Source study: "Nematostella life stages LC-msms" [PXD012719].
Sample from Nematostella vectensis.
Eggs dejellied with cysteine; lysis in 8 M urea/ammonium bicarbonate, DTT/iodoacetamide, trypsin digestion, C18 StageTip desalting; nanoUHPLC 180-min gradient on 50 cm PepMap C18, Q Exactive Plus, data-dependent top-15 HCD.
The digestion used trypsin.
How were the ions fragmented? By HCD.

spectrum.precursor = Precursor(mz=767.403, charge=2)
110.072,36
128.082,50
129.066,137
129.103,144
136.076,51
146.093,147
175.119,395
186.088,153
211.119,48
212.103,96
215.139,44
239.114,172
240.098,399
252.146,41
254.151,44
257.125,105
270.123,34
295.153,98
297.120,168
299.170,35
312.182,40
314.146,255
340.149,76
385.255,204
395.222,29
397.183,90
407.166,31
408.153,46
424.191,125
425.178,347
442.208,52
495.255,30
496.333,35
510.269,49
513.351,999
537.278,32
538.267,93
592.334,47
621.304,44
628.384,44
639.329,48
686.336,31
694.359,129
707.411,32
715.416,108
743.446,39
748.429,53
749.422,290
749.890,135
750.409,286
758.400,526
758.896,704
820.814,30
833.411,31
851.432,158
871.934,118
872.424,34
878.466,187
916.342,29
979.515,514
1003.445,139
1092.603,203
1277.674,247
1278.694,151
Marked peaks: 513.35 (y4), 758.90 (p-17(2+)), 758.40 (p-18(2+)), 979.52 (y8), 240.10 (b2-17), 425.18 (b4-17), 314.15 (b3), 1277.67 (y11), 1092.60 (y9), 878.47 (y7), 239.11 (b2-18), 297.12 (b3-17), 186.09 (QG internal), 129.10 (y1-18), 1003.45 (b9-18), 694.36 (b12(2+)), 424.19 (b4-18), 715.42 (y6), 257.13 (b2), 538.27 (b5-17), 442.21 (b4), 136.08 (imm. Y), 628.38 (y5), 215.14 (IT internal), 496.33 (y4-17), 299.17 (GQI internal), 537.28 (b5-18)
Proposed sequence: QQGQITYSDPIRK [99%]
Formula: C66H108N20O22
Bond coverage: 9 of 12
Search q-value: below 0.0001
Species: Nematostella vectensis